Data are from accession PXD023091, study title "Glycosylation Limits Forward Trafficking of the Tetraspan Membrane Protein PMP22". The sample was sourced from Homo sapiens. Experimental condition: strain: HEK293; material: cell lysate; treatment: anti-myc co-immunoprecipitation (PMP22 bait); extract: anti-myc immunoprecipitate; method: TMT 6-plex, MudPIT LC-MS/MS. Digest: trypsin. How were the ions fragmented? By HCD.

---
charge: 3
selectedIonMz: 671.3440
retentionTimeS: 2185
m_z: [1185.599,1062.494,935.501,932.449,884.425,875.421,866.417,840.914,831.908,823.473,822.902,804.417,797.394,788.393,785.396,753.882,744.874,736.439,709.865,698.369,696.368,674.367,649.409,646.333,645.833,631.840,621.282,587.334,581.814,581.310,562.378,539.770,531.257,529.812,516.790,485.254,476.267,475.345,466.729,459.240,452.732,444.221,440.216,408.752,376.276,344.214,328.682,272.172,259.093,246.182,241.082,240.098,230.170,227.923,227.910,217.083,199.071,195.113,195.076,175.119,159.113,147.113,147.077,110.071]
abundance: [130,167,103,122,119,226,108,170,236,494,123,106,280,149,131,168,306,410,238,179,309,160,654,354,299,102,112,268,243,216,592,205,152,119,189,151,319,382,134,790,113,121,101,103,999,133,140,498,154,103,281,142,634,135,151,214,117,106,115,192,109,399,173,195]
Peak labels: whole tag at 230.170; b(4)-18^2+ at 328.682; y(1) at 376.276; b(6)^2+ at 466.729; y(2) at 475.345; y(7)^2+ at 476.267; b(7)^2+ at 531.257; y(3) at 562.378; b(3) at 587.334; y(4) at 649.409; b(4) at 674.367; y(5) at 736.439; b(5)-18 at 785.396; y(6) at 823.473; b(6) at 932.449
Top hit: NDK[+229.1629]SEEEQSSSSVK[+229.1629]
Confidence in the match: 99%
Mods: a TMT 6/10/11-plex tag on K3 and a TMT 6/10/11-plex tag on K14
Formula: C76[13C]8H140N20[15N]2O34
Matched intensity: 37%
Cleavages seen: 10 of 13
Organism: Homo sapiens
Order not fixed by the main ion series: N1-K3